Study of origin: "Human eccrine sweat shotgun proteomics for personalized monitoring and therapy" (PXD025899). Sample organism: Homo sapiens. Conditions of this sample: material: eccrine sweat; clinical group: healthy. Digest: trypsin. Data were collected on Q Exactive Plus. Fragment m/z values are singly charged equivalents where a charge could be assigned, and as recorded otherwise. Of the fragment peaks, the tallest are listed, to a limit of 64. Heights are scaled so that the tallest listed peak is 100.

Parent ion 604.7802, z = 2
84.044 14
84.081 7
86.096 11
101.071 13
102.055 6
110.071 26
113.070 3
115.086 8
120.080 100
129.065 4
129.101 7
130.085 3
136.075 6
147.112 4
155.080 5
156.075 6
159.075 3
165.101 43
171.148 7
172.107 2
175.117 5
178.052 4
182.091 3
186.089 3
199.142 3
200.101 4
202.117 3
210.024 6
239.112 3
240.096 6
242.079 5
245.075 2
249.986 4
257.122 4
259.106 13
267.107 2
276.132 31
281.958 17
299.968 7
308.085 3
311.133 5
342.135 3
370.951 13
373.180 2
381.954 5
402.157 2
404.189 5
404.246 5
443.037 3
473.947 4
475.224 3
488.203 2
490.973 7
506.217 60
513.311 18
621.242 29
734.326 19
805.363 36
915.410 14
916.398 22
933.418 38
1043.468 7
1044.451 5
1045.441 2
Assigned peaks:
- immonium F, 120.080
- y(4), 506.217
- y(8), 933.418
- y(7), 805.363
- b(2), 276.132
- y(5), 621.242
- y(8)-NH3, 916.398
- y(6), 734.326
- immonium E-H2O, 84.044
- y(8)-H2O, 915.410
- b(2)-NH3, 259.106
- immonium Q, 101.071
- immonium L/I, 86.096
- y(9)-H2O, 1043.468
- immonium E, 102.055
- b(3), 404.189
- y(9)-NH3, 1044.451
- int QA, 200.101
- int QQ, 257.122
- b(4), 475.224
- int QA-CO, 172.107
- y(3)-NH3, 402.157
- int SRE, 373.180
- y(2)-H2O, 245.075
- y(4)-H2O, 488.203
Hits:
  FQQAIDSRED	very high, 99%
Mods: none
Chemical formula: C50H77N15O20
Calculated monoisotopic mass: 1207.5469 Da
Mass error: -0.9 ppm
Share of listed intensity explained: 62%
Bonds covered: 5 of 9
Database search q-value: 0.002
Protein: Caspase-14 (CASP14, P31944)
Order taken from the database: F1-Q2, S7-D10